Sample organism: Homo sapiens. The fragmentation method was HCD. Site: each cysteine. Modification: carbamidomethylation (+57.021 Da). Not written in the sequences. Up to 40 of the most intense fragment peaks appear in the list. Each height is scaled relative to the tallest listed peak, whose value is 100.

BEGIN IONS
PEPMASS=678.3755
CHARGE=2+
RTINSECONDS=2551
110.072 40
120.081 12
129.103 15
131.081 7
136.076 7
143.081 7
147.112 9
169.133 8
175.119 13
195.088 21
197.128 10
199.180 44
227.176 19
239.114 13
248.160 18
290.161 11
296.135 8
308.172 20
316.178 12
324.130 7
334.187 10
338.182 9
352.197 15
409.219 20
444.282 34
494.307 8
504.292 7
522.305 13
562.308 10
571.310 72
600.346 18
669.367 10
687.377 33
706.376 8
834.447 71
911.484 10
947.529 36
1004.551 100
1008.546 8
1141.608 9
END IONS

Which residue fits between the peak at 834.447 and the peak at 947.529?
Observed 113.082, residue mass 113.084, matched to leucine or isoleucine (L/I).

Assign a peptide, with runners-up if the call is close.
{"LTHGIFSGPAISR": "secure"}

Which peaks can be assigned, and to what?
110.072 -> immonium H, 120.081 -> immonium F, 175.119 -> y1, 195.088 -> internal HG, 197.128 -> b2-H2O, 239.114 -> internal TH, 296.135 -> internal THG, 308.172 -> internal HGI, 334.187 -> b3-H2O, 352.197 -> b3, 409.219 -> b4, 494.307 -> a5, 504.292 -> b5-H2O, 522.305 -> b5, 562.308 -> y11-H2O^2, 571.310 -> y11^2, 600.346 -> y6, 669.367 -> b6, 687.377 -> y7, 834.447 -> y8, 947.529 -> y9, 1004.551 -> y10, 1141.608 -> y11

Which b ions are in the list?
b3, b4, b5 and b6.

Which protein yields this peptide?
Ribose-phosphate pyrophosphokinase 1 (PRPS1, P60891), residues 248 to 260; the same sequence is also encoded elsewhere (other genes: 2).

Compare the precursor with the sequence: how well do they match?
Expected m/z 678.3751; deviation +0.5 ppm.